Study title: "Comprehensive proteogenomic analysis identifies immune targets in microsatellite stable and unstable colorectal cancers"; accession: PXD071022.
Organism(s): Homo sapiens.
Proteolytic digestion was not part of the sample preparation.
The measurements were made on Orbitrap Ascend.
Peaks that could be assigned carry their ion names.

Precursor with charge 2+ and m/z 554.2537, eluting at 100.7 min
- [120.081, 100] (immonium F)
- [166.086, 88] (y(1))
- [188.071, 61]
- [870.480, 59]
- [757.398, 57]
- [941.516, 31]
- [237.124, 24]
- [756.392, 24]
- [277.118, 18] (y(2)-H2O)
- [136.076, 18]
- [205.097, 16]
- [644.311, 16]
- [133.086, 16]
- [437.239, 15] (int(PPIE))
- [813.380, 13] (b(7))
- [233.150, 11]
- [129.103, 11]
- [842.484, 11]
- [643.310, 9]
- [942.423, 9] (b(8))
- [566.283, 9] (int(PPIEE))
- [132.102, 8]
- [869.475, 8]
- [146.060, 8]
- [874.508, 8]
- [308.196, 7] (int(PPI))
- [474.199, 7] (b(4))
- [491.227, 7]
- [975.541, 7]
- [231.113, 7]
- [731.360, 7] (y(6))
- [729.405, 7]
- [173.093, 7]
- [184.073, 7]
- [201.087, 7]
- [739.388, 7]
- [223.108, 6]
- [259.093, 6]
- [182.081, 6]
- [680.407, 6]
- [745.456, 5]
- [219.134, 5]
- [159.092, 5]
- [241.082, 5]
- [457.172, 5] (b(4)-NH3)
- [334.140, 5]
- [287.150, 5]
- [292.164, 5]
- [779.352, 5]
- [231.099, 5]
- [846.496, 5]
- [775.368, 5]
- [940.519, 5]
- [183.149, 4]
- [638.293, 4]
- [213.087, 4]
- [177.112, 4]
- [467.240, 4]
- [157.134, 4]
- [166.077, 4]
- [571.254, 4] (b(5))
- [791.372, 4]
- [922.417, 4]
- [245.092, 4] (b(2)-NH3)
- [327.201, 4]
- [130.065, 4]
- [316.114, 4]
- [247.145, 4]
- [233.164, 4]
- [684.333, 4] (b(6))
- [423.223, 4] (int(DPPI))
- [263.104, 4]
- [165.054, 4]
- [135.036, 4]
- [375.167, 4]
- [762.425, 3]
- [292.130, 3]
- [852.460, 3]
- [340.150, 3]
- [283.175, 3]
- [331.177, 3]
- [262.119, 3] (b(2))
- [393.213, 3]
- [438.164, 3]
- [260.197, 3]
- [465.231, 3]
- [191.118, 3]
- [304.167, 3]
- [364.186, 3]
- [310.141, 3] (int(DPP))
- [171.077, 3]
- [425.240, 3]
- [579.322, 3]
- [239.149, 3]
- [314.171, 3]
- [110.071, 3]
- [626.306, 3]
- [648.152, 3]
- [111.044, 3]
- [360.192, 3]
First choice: NFDPPIEEF 0.99
Mods: none | Monoisotopic mass: 1106.4920 Da | Matched intensity: 31% | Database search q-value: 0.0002 | Organism: Homo sapiens | Precursor neutral mass: 1106.493 Da
Probable second peptide in the scan: KYTSYILAF/2 at m/z 553.30, with 237.124 = y(2), 292.164 = b(2), 393.213 = b(3), 643.310 = b(5), 756.392 = b(6), 869.475 = b(7), 940.519 = b(8)